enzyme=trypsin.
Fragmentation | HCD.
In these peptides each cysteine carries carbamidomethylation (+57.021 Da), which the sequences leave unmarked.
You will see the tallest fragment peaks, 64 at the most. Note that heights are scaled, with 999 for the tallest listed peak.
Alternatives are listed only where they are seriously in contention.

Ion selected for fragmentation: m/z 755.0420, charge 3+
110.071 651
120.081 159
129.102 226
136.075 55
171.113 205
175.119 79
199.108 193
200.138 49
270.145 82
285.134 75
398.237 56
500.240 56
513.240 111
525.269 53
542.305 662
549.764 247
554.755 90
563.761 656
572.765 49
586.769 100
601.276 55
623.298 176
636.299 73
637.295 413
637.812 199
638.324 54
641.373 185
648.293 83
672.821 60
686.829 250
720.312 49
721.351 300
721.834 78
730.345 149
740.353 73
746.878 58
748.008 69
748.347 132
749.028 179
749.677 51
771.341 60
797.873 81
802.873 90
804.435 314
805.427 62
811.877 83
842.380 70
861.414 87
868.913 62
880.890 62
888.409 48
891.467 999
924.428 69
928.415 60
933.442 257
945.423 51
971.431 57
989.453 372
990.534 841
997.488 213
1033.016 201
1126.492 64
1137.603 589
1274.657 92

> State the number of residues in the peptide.
It has 20 residues.

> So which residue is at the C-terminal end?
R (arginine).

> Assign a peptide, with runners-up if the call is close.
TPAKEEDAFHFVSYVPVNGR
Reliability: near certain

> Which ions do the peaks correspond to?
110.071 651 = immonium H
120.081 159 = immonium F
129.102 226 = ?
136.075 55 = immonium Y
171.113 205 = a2
175.119 79 = y1
199.108 193 = b2
200.138 49 = int AK
270.145 82 = b3
285.134 75 = int FH
398.237 56 = b4
500.240 56 = ?
513.240 111 = ?
525.269 53 = ?
542.305 662 = y5
549.764 247 = ?
554.755 90 = b10-H2O^2
563.761 656 = b10^2
572.765 49 = ?
586.769 100 = ?
601.276 55 = ?
623.298 176 = ?
636.299 73 = ?
637.295 413 = b11^2
637.812 199 = ?
638.324 54 = ?
641.373 185 = y6
648.293 83 = ?
672.821 60 = ?
686.829 250 = b12^2
720.312 49 = ?
721.351 300 = ?
721.834 78 = b13-NH3^2
730.345 149 = b13^2
740.353 73 = ?
746.878 58 = y13^2
748.008 69 = ?
748.347 132 = ?
749.028 179 = precursor-H2O^3
749.677 51 = ?
771.341 60 = b7
797.873 81 = ?
802.873 90 = b14-H2O^2
804.435 314 = y7
805.427 62 = ?
811.877 83 = b14^2
842.380 70 = b8
861.414 87 = b15^2
868.913 62 = y15^2
880.890 62 = ?
888.409 48 = ?
891.467 999 = y8
924.428 69 = y16-H2O^2
928.415 60 = ?
933.442 257 = y16^2
945.423 51 = ?
971.431 57 = ?
989.453 372 = b9
990.534 841 = y9
997.488 213 = y17^2
1033.016 201 = y18^2
1126.492 64 = ?
1137.603 589 = y10
1274.657 92 = y11

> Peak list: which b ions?
b2, b3, b4, b7, b8, b9, b10, b11, b12, b13, b14 and b15.